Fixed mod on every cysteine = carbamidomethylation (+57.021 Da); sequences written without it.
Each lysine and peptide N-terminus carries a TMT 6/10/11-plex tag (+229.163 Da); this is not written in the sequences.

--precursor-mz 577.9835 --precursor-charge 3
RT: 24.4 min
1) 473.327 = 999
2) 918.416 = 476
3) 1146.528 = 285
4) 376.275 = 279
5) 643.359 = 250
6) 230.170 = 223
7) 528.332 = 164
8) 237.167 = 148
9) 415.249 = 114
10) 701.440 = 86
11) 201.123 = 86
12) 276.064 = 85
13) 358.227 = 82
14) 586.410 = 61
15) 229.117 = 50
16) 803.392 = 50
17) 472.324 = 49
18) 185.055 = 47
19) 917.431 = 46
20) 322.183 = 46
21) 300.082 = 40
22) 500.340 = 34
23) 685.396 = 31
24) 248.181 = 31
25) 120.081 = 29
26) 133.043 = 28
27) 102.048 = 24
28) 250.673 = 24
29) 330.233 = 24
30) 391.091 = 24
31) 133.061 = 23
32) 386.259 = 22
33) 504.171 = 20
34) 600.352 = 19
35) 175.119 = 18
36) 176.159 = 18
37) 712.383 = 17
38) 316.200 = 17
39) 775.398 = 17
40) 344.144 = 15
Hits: {"QGLDCDIDIPK": "99%"}
PTMs: only the fixed ones
Molecular formula: C69[13C]8H128N16[15N]2O24S
Monoisotopic mass: 1730.9279 Da
Share of listed intensity explained: 88%
Bond coverage: 10 of 10
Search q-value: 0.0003
Ion assignments: {"imm C(cam)": 133.043, "internal LD-CO": 201.123, "internal LD": 229.117, "cleaved tag": 230.170, "y2++": 237.167, "internal DC": 276.064, "a1": 330.233, "internal DID": 344.144, "b1": 358.227, "y1": 376.275, "internal DCD": 391.091, "b2": 415.249, "y2": 473.327, "a3": 500.340, "internal LDCD": 504.171, "b3": 528.332, "y3": 586.410, "b4": 643.359, "y4": 701.440, "a5": 775.398, "b5": 803.392, "b6": 918.416, "b8": 1146.528}

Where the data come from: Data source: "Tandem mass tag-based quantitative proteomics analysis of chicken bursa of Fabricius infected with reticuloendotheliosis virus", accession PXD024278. The material is from Gallus gallus. Experimental condition: strain: specific-pathogen-free chicken; material: bursa of Fabricius; fraction: 5. Digestion of the proteins employed trypsin. Fragment spectra were generated by HCD and measured on Q Exactive Plus.